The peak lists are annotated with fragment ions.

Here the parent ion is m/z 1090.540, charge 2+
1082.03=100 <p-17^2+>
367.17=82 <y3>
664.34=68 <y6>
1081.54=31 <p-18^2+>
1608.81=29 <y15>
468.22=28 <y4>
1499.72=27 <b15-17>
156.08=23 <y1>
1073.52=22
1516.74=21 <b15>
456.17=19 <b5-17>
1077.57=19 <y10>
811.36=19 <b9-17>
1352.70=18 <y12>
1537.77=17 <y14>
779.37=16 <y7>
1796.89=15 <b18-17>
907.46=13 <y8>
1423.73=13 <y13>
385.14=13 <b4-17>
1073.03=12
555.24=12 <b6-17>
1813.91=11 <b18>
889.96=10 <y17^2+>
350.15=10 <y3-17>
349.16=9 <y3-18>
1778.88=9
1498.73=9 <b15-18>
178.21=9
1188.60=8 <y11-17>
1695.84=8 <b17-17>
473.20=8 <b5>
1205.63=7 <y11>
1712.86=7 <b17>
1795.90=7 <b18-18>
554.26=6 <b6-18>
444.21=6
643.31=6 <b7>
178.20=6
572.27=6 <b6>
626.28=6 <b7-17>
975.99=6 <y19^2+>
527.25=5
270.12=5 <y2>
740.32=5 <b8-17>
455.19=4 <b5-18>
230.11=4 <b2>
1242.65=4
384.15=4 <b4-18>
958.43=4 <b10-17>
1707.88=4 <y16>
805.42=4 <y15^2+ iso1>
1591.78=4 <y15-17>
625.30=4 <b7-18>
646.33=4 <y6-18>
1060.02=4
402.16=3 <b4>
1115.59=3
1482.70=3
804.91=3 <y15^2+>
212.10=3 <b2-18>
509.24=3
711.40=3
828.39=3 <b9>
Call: QTGDAVANAFQGLKDPVTPNH
Confidence: 0.99
Modified residues: none
Chemical formula: C94H146N28O32
Calculated monoisotopic mass: 2179.0658 Da
Bonds covered: 16 of 20
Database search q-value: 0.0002
From protein: Uncharacterized protein (LOC112289949, A9SU24)
Neutral mass: 2179.065 Da

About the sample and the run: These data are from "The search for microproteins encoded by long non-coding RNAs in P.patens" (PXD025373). Taxon: Physcomitrium patens. Endogenous peptide extraction as described previously; LC-MS/MS on a Q Exactive HF. Sample details: material: gametophore; extract: endogenous peptides. The workflow contained no protease digestion step. The instrument was Q Exactive HF, and the fragmentation method was HCD.